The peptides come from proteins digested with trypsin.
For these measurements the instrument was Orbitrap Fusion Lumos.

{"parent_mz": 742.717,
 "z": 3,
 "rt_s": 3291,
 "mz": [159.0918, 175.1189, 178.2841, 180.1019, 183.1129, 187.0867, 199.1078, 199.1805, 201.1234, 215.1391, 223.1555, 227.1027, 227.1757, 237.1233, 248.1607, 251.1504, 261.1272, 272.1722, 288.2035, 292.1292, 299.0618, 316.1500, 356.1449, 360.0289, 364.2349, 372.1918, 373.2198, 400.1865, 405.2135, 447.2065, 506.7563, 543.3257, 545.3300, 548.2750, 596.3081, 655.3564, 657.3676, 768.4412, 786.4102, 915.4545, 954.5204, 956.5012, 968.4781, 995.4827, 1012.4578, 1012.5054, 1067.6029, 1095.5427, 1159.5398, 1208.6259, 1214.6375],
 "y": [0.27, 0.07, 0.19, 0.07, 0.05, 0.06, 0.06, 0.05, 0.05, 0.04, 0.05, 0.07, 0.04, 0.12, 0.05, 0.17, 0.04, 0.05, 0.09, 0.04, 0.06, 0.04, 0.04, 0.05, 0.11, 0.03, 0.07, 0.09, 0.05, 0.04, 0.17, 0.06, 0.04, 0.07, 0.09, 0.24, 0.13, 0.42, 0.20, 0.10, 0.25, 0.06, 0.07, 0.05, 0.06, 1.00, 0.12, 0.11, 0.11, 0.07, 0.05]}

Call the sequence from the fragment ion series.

The precursor's neutral mass is 2225.129 Da, given m/z 742.717 and charge 3+.

y ladder as read from the C-terminus, with water plus a proton (19.018) as the base:
y1 175.1189: +156.1011 = R
y2 272.1722: +97.0533 = P
y3 373.2198: +101.0476 = T
y5 543.3257: +170.1059 = tentatively A + V, or G + L/I, order unknown
y6 657.3676: +114.0419 = N
y7 786.4102: +129.0426 = E
y8 915.4545: +129.0443 = E
y9 1012.5054: +97.0509 = P
y10 1159.5398: +147.0344 = M(+15.99)
From the last y ion up to MH+: 1066.60 = an unresolved gap

b ions, from the N-terminus, starting at a proton (1.007):
b2 251.1504: +250.1431 = tentatively H + L/I, order unknown
b3 364.2349: +113.0845 = L/I
b5 655.3564: +291.1215 = tentatively Q + Y, order unknown
b6 768.4412: +113.0848 = L/I
b7 954.5204: +186.0792 = W
b8 1067.6029: +113.0825 = L/I
b9 1214.6375: +147.0346 = M(+15.99)

Reading, N- to C-terminus: [250.1431]L[291.1215]LWLM[Oxidation]PEEN[170.1059]TPR (unresolved stretches are given as masses). Read L as L or I.

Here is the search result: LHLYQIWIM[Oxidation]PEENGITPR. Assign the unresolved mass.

LH accounts for the 250.1431 gap (calc. 250.143).
YQ accounts for the 291.1215 gap (calc. 291.122).
GI accounts for the 170.1059 gap (calc. 170.106).
Total: 2225.130 Da calculated, 2225.129 Da from the precursor.

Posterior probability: 0.99
Fragment ions: 159.0918 is imm(W), 175.1189 is y1, 199.1078 is internal TP, 215.1391 is internal IT, 223.1555 is a2, 227.1027 is internal PE, 251.1504 is b2, 261.1272 is internal IM[Oxidation], 272.1722 is y2, 292.1292 is internal YQ, 356.1449 is internal PEE, 364.2349 is b3, 373.2198 is y3, 405.2135 is internal LYQ, 447.2065 is internal WIM[Oxidation], 506.7563 is y9(2+), 543.3257 is y5, 655.3564 is b5, 657.3676 is y6, 768.4412 is b6, 786.4102 is y7, 915.4545 is y8, 954.5204 is b7, 995.4827 is y9-NH3, 1012.5054 is y9, 1067.6029 is b8, 1095.5427 is y10-CH4SO, 1159.5398 is y10, 1208.6259 is y11-CH4SO, 1214.6375 is b9